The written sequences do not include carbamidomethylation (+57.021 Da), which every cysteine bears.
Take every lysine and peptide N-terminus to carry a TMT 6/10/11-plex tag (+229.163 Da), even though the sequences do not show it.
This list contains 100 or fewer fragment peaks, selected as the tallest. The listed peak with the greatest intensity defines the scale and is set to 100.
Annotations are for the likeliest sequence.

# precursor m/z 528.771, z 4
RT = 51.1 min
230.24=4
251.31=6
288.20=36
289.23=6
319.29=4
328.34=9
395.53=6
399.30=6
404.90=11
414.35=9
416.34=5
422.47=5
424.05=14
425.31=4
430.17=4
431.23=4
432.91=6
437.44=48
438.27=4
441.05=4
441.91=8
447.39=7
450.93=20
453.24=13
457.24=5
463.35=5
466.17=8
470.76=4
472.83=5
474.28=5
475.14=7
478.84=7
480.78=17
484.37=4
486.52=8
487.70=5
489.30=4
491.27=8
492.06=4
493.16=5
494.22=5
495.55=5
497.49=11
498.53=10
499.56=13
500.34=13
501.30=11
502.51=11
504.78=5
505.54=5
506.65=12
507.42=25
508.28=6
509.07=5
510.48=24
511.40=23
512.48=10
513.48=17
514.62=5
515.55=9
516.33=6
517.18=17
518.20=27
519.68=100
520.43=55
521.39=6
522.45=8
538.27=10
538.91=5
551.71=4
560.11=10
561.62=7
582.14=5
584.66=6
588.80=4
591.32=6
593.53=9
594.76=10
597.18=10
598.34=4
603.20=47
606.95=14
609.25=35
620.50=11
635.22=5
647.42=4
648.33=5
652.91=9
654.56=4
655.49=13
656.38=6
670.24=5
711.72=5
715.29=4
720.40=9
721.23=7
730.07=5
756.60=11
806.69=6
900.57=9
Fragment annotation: 288.20 is y2; 328.34 is y5++; 424.05 is b10+++; 437.44 is b6++; 450.93 is y8++; 500.34 is y4-H2O; 518.20 is y4; 519.68 is y9++; 538.27 is b8++ or y15+++; 606.95 is b9++; 609.25 is b15+++; 620.50 is y11++; 655.49 is y5; 656.38 is y5 M+1; 720.40 is b12-H2O++; 756.60 is y6 or y14++; 900.57 is y8
Interpretation: RDVASDTTHGSTHTELR (99%)
Mods: only the fixed ones
Monoisotopic mass: 2111.0558 Da
Backbone bonds with an ion: 7 of 16
Order taken from the database: R1-D6, S11-T12, T14-E15, L16-R17

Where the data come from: The analysed material came from Synechococcus elongatus PCC 7942 = FACHB-805. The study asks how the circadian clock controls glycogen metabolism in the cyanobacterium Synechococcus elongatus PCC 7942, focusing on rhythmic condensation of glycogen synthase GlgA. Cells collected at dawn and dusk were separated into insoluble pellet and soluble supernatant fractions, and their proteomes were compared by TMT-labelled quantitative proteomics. The sample: strain: PCC 7942; time: dawn; extract: soluble supernatant fraction. Cleaved with trypsin. Fragmentation: CID; instrument: Orbitrap Fusion Lumos. MS2 resolution: low (0.5 m/z tolerance).